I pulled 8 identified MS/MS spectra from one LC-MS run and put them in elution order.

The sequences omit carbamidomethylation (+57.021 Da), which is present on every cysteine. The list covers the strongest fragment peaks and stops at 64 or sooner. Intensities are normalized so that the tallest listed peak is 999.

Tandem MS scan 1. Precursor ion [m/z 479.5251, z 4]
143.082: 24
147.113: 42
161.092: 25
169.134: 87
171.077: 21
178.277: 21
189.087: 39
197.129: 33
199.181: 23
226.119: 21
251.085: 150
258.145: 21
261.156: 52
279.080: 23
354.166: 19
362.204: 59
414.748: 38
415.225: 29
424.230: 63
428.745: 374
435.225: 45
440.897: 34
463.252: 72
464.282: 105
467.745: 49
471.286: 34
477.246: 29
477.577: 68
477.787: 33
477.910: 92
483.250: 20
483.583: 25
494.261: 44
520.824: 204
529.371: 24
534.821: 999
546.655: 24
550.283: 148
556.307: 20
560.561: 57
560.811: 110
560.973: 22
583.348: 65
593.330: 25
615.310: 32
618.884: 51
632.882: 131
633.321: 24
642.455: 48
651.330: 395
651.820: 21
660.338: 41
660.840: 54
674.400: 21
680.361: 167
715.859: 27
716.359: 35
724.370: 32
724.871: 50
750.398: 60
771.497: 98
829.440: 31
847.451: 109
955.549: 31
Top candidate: RIRMGLEVIPVTSTTNK
Confidence: almost certain
Monoisotopic mass: 1914.0721 Da; Share of listed intensity explained: 59%; Bonds covered: 10 of 16; Observed mass: 1914.071 Da
Peak identities: 147.113 [y1 +K], 261.156 [y2 +N], 362.204 [y3 +T], 463.252 [y4 +T], 550.283 [y5 +S], 651.330 [y6 +T], 750.398 [y7 +V], 847.451 [y8 +P], 424.230 [y8²⁺], 428.745 [b7²⁺], 955.549 [b8 +V], 534.821 [b9²⁺ +I], 583.348 [b10²⁺ +P], 632.882 [b11²⁺ +V], 633.321 [y6-H2O], 829.440 [y8-H2O], 415.225 [y8-H2O²⁺], 674.400 [b12-H2O²⁺], 161.092 [int. TS-CO], 169.134 [int. PV-CO], 171.077 [int. TS-H2O], 189.087 [int. TS], 197.129 [int. PV]

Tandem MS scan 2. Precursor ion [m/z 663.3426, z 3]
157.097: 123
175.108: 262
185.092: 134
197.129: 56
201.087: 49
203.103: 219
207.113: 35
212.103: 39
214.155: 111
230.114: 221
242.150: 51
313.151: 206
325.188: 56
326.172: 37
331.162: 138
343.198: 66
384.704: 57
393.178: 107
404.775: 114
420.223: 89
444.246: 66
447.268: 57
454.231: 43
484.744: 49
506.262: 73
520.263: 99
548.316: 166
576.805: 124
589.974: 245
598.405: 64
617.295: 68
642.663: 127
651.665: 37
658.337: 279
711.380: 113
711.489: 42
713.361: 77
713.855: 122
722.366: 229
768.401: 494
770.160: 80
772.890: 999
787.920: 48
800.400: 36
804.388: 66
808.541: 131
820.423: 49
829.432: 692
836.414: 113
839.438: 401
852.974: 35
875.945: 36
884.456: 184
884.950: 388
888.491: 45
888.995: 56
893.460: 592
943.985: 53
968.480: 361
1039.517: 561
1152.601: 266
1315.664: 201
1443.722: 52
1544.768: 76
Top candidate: TTQITQYLAEAGYTSRGK
Confidence: almost certain
Monoisotopic mass: 1987.0011 Da; Share of listed intensity explained: 85%; Bonds covered: 14 of 17; Observed mass: 1987.006 Da
Peak identities: 447.268 [y4], 548.316 [y5 +T], 711.380 [y6 +Y], 768.401 [y7 +G], 384.704 [y7²⁺], 839.438 [y8 +A], 420.223 [y8²⁺], 968.480 [y9 +E], 484.744 [y9²⁺], 1039.517 [y10 +A], 520.263 [y10²⁺], 1152.601 [y11 +L], 576.805 [y11²⁺], 1315.664 [y12 +Y], 658.337 [y12²⁺], 1443.722 [y13 +Q], 722.366 [y13²⁺], 1544.768 [y14 +T], 772.890 [y14²⁺], 829.432 [y15²⁺ +I], 893.460 [y16²⁺ +Q], 943.985 [y17²⁺ +T], 203.103 [b2 +TT], 331.162 [b3 +Q], 444.246 [b4 +I], 836.414 [b7 +TQY], 713.361 [y13-H2O²⁺], 713.855 [y13-NH3²⁺], 820.423 [y15-H2O²⁺], 884.456 [y16-H2O²⁺], 884.950 [y16-NH3²⁺], 185.092 [b2-H2O], 313.151 [b3-H2O], 175.108 [a2], 201.087 [int. AE], 212.103 [int. TQ-H2O], 214.155 [int. QI-CO], 230.114 [int. TQ], 242.150 [int. QI], 325.188 [int. TQI-H2O], 343.198 [int. TQI], 393.178 [int. TQY], 506.262 [int. ITQY]

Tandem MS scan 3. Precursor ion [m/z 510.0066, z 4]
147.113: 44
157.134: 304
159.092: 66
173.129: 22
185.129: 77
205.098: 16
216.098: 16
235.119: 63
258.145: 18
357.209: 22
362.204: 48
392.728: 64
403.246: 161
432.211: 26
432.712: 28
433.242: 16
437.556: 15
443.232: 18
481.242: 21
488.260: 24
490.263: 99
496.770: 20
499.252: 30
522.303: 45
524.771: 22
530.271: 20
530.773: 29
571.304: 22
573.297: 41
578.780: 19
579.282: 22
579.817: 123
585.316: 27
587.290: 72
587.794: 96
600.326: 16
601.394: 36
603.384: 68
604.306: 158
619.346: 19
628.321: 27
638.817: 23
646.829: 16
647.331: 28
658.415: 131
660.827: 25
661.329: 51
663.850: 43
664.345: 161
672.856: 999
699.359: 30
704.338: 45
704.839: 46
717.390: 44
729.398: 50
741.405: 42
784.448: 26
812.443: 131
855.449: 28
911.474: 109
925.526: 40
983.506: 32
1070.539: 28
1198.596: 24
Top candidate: QTLSSIMMPHPASAPFGHK
Confidence: highly likely
Monoisotopic mass: 2035.9972 Da; Share of listed intensity explained: 10%; Bonds covered: 8 of 18; Organism: Homo sapiens; Observed mass: 2035.997 Da
Peak identities: 147.113 [y1 +K], 488.260 [y4 +FGH], 585.316 [y5 +P], 911.474 [y9], 524.771 [y10²⁺ +H], 573.297 [y11²⁺ +P], 638.817 [y12²⁺ +M], 704.338 [y13²⁺ +M], 499.252 [b5-H2O], 704.839 [y13²⁺+i]
Probable co-eluting peptide: ALWDRGLLNGASQK (3+, m/z 510.28): 185.129 [b2], 362.204 [y3], 433.242 [y4], 490.263 [y5], 604.306 [y6], 699.359 [b6], 717.390 [y7], 812.443 [b7], 925.526 [b8]

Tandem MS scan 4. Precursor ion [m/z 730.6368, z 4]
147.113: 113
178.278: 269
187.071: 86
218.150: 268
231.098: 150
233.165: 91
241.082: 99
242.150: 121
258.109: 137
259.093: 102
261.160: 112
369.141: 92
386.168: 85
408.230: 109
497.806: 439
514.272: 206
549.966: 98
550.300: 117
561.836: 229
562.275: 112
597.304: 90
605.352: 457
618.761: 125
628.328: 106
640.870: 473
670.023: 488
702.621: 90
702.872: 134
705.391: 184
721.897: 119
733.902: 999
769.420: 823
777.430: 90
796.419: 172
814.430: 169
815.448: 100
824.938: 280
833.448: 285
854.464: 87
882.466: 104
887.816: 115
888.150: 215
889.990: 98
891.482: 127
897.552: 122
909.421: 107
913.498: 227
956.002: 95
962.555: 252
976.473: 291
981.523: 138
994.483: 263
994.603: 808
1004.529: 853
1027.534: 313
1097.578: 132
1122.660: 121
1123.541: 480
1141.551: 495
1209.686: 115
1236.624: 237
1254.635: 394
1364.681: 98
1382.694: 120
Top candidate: EETLTRTYFLQAGEASGAPPARILEAK
Confidence: almost certain
Monoisotopic mass: 2918.5138 Da; Share of listed intensity explained: 66%; Bonds covered: 14 of 26; Organism: Homo sapiens; Observed mass: 2918.518 Da
Peak identities: 147.113 [y1 +K], 218.150 [y2 +A], 897.552 [y8], 994.603 [y9 +P], 497.806 [y9²⁺], 1122.660 [y11 +GA], 561.836 [y11²⁺], 1209.686 [y12 +S], 605.352 [y12²⁺], 640.870 [y13²⁺ +A], 705.391 [y14²⁺ +E], 733.902 [y15²⁺ +G], 769.420 [y16²⁺ +A], 833.448 [y17²⁺ +Q], 889.990 [y18²⁺ +L], 887.816 [y25³⁺], 259.093 [b2 +EE], 994.483 [b8], 1141.551 [b9 +F], 1254.635 [b10 +L], 1382.694 [b11 +Q], 824.938 [y17-NH3²⁺], 241.082 [b2-H2O], 976.473 [b8-H2O], 1123.541 [b9-H2O], 562.275 [b9-H2O²⁺], 1236.624 [b10-H2O], 1364.681 [b11-H2O], 231.098 [a2], 187.071 [int. GE], 233.165 [int. FL-CO], 242.150 [int. LQ], 258.109 [int. AGE], 261.160 [int. FL], 386.168 [int. QAGE], 888.150 [y25³⁺+i]

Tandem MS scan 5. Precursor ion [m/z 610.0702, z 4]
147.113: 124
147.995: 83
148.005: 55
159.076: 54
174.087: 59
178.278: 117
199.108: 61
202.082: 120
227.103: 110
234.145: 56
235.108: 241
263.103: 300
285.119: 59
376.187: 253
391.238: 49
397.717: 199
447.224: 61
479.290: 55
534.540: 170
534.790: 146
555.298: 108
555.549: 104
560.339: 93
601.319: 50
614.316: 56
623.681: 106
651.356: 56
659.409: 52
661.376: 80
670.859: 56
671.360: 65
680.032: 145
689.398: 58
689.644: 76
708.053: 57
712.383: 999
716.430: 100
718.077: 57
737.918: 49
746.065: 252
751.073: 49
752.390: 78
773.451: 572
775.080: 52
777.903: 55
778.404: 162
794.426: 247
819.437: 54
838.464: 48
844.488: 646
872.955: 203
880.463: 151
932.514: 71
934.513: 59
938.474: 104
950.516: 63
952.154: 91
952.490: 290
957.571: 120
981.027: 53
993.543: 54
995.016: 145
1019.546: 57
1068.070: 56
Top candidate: NSTPSAELMEVRRLFLSDMIK
Confidence: highly likely
Monoisotopic mass: 2436.2505 Da; Share of listed intensity explained: 28%; Bonds covered: 7 of 20; Observed mass: 2436.252 Da
Peak identities: 147.113 [y1 +K], 391.238 [y3 +MI], 689.398 [y11²⁺], 1019.546 [y17²⁺], 680.032 [y17³⁺], 1068.070 [y18²⁺ +P], 712.383 [y18³⁺], 534.540 [y18⁴⁺], 746.065 [y19³⁺ +T], 775.080 [y20³⁺ +S], 202.082 [b2 +NS], 285.119 [b3-H2O], 174.087 [a2], 534.790 [y18⁴⁺+i]
Probable co-eluting peptide: DFLAGGVAAAISK (2+, m/z 610.34): 234.145 [y2], 263.103 [b2], 376.187 [b3], 447.224 [b4], 560.339 [y6], 659.409 [y7], 716.430 [y8], 773.451 [y9], 844.488 [y10], 957.571 [y11]

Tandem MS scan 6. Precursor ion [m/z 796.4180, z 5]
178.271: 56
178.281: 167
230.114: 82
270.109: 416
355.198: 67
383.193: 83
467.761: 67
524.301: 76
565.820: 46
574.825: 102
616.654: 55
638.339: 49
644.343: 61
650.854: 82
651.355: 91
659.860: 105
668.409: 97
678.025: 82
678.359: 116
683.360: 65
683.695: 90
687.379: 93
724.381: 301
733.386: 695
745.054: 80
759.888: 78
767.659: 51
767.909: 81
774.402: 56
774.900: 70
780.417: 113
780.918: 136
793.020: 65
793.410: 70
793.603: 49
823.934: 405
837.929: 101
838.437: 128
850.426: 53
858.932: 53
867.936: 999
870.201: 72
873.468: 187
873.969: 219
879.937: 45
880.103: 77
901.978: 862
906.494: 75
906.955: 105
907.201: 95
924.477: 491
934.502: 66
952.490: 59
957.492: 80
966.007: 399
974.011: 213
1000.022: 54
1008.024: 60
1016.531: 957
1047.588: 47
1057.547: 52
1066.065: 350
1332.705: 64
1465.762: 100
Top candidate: RLAEVVHELTSTEPGDIVTQGVSWAAVAERVGTRSEK
Confidence: highly likely
Monoisotopic mass: 3977.0607 Da; Share of listed intensity explained: 83%; Bonds covered: 14 of 36; Observed mass: 3977.054 Da
Peak identities: 687.379 [y13²⁺], 780.417 [y14²⁺ +W], 823.934 [y15²⁺ +S], 873.468 [y16²⁺ +V], 901.978 [y17²⁺ +G], 966.007 [y18²⁺ +Q], 644.343 [y18³⁺], 1016.531 [y19²⁺ +T], 678.025 [y19³⁺], 1066.065 [y20²⁺ +V], 838.437 [y24³⁺], 668.409 [b6], 934.502 [b8 +HE], 467.761 [b8²⁺], 1047.588 [b9 +L], 524.301 [b9²⁺], 574.825 [b10²⁺ +T], 1465.762 [b13 +STE], 733.386 [b13²⁺], 867.936 [b16²⁺ +PGD], 924.477 [b17²⁺ +I], 616.654 [b17³⁺], 974.011 [b18²⁺ +V], 683.360 [b19³⁺ +T], 745.054 [b21³⁺ +QG], 957.492 [y18-NH3²⁺], 1008.024 [y19-NH3²⁺], 1057.547 [y20-NH3²⁺], 565.820 [b10-H2O²⁺], 659.860 [b12-H2O²⁺], 724.381 [b13-H2O²⁺], 858.932 [b16-H2O²⁺], 793.020 [prec-NH3⁵⁺], 230.114 [int. TQ], 270.109 [int. PGD], 383.193 [int. PGDI], 678.359 [y19³⁺+i], 683.695 [b19³⁺+i], 780.918 [y14²⁺+i], 873.969 [y16²⁺+i]

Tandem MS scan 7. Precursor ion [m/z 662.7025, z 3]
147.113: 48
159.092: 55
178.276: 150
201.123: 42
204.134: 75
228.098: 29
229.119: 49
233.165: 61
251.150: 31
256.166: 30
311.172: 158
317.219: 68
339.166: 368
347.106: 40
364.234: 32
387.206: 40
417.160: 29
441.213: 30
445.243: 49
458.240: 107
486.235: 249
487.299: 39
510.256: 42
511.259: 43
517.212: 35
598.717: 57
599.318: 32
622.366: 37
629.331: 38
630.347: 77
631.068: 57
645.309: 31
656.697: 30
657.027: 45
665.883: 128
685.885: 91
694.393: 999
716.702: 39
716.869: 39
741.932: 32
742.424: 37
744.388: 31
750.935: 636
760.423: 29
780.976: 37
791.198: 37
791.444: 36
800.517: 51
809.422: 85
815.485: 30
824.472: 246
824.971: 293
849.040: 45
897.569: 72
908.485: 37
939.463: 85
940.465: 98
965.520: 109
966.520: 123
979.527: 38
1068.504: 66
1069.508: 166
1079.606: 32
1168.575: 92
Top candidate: (pyro)-QNLFLGSLTSRLWPRSK
Confidence: highly likely
Monoisotopic mass: 1985.0847 Da; Share of listed intensity explained: 60%; Bonds covered: 7 of 16; Organism: Homo sapiens; Observed mass: 1985.086 Da
Peak identities: 147.113 [y1 +K], 487.299 [y4 +PRS], 622.366 [y10²⁺], 665.883 [y11²⁺ +S], 694.393 [y12²⁺ +G], 750.935 [y13²⁺ +L], 824.472 [y14²⁺ +F], 339.166 [b3 +(pyro)-QNL], 486.235 [b4 +F], 599.318 [b5 +L], 685.885 [y12-NH3²⁺], 741.932 [y13-H2O²⁺], 742.424 [y13-NH3²⁺], 311.172 [a3], 458.240 [a4], 656.697 [prec-H2O³⁺], 657.027 [prec-NH3³⁺], 201.123 [int. SL], 159.092 [immonium W], 824.971 [y14²⁺+i]

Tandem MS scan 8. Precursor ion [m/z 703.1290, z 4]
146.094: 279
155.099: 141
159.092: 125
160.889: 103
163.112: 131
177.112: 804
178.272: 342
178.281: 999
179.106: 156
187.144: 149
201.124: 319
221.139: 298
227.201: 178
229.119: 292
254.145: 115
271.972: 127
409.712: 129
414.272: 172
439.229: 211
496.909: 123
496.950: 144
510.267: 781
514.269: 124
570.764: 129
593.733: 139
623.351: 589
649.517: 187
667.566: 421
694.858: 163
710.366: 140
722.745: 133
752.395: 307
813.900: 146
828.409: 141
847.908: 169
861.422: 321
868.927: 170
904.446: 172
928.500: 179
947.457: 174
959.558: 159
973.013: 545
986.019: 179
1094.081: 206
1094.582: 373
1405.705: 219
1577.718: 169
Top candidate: QLREYQELMNVKLALDIEIATYR
Confidence: highly likely
Monoisotopic mass: 2808.4844 Da; Share of listed intensity explained: 28%; Bonds covered: 7 of 22; Observed mass: 2808.487 Da
Peak identities: 439.229 [y3 +TYR], 510.267 [y4 +A], 623.351 [y5 +I], 752.395 [y6 +E], 409.712 [b6²⁺], 947.457 [b7 +E], 973.013 [b16²⁺], 1094.081 [b18²⁺ +IE], 1094.582 [b18²⁺+i]

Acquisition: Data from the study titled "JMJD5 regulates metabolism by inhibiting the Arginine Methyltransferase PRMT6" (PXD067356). The study covers Homo sapiens and Mus musculus. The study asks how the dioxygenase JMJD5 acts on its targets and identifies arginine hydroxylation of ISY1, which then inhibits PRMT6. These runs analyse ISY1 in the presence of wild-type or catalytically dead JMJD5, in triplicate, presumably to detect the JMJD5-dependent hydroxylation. Sample details: genotype: JMJD5 wild type. Cleaved with trypsin. Mass spectrometer Orbitrap Fusion Lumos, fragmentation HCD.